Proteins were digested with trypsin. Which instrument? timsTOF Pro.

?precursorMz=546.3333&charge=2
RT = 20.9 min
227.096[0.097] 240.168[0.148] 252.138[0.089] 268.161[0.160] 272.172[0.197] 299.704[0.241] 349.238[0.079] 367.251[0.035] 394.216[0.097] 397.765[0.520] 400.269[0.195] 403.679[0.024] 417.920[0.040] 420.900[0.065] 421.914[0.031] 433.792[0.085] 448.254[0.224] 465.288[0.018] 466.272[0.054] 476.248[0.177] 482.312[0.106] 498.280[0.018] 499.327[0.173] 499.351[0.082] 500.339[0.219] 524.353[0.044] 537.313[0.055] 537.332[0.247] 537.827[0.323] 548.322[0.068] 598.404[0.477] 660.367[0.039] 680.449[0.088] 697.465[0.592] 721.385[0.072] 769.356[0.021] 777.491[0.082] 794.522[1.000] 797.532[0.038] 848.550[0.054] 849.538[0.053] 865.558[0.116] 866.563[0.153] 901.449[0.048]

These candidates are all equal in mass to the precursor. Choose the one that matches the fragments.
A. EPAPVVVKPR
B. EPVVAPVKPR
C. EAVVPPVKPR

A, i.e. EPAPVVVKPR. b and y ions matched to peaks: 10 for A, 4 for B and 3 for C.

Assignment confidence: 99%
Fragment annotation:
y2: 272.17
y3: 400.27
y4: 499.33
y5: 598.40
y5++: 299.70
y6: 697.47
y6++: 349.24
y7: 794.52
y7++: 397.77
y8: 865.56
y4-NH3: 482.31
y6-NH3: 680.45
y7-NH3: 777.49
b5-H2O: 476.25
precursor-H2O++: 537.33